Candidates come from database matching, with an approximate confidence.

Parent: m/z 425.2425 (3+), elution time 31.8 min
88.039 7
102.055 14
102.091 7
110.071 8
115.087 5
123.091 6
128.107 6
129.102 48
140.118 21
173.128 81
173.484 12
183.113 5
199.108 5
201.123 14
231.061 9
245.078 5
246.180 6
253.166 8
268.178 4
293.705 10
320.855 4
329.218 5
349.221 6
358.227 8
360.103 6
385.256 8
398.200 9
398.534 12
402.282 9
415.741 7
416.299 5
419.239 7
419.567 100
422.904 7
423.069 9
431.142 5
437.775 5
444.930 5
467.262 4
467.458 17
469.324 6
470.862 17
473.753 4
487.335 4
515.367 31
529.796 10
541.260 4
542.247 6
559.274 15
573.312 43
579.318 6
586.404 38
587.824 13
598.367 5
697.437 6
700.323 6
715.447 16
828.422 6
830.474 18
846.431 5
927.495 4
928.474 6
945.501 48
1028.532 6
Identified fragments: 246.180 = y2, 402.282 = y3, 515.367 = y4, 586.404 = y5, 293.705 = y5(2+), 715.447 = y6, 358.227 = y6(2+), 830.474 = y7, 415.741 = y7(2+), 945.501 = y8, 529.796 = y9(2+), 573.312 = y10(2+), 329.218 = b3, 559.274 = b5, 1028.532 = b9, 385.256 = y3-NH3, 697.437 = y6-H2O, 349.221 = y6-H2O(2+), 927.495 = y8-H2O, 928.474 = y8-NH3, 199.108 = b2-NH3, 541.260 = b5-H2O, 542.247 = b5-NH3, 419.239 = p-H2O(3+), 419.567 = p-NH3(3+), 173.128 = int(SI-CO), 183.113 = int(SI-H2O), 201.123 = int(SI), 231.061 = int(DD), 245.078 = int(DE), 360.103 = int(DDE), 431.142 = int(DDEA), 469.324 = int(ALRK), 88.039 = imm D, 102.055 = imm E
Peptide call: KSIDDEALRKV
Assignment confidence: 99%
Modifications: none
Backbone bonds with an ion: 9 of 10
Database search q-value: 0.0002
Residues whose order the peaks leave open: K10-V11

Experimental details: The sample material stems from Homo sapiens. Sample details: run type: fraction series; strain: SK-N-MC expressing HLA-A*02:01; material: cells; health: Ewing sarcoma; treatment: interferon gamma; dose: 100 IU/mL; time: 24 h; extract: HLA class I peptides (bb7.2 immunoprecipitation); fraction: 4. Take into account that no protease digestion was applied to these peptides. Mass spectrometer Orbitrap Fusion, fragmentation HCD.